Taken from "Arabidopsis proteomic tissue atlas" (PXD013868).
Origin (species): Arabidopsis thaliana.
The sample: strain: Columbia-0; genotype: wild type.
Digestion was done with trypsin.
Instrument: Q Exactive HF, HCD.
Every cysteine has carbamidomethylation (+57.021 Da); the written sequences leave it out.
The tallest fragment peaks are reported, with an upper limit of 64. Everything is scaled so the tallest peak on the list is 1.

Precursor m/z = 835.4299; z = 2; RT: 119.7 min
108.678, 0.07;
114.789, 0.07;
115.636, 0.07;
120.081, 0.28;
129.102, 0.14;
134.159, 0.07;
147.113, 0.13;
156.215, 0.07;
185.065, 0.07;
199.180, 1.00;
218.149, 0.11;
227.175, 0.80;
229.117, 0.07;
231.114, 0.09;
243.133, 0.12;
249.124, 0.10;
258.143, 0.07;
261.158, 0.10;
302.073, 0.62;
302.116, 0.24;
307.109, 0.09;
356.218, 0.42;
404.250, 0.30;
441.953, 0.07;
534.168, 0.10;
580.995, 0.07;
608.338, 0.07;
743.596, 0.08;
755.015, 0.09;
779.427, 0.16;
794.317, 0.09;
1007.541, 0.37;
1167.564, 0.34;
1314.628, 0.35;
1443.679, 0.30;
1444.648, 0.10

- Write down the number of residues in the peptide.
  Residue count: 14.

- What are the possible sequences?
  LLEFCDLFDISVAK 99%

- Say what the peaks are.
  y1 (147.113) | y2 (218.149) | y4 (404.250) | y7 (779.427) | y9 (1007.541) | y10 (1167.564) | y11 (1314.628) | y12 (1443.679) | b2 (227.175) | b3 (356.218) | y1-18 (129.102) | a2 (199.180) | internal DL (229.117) | internal LE (243.133) | internal SVA (258.143) | internal LF (261.158) | immonium F (120.081)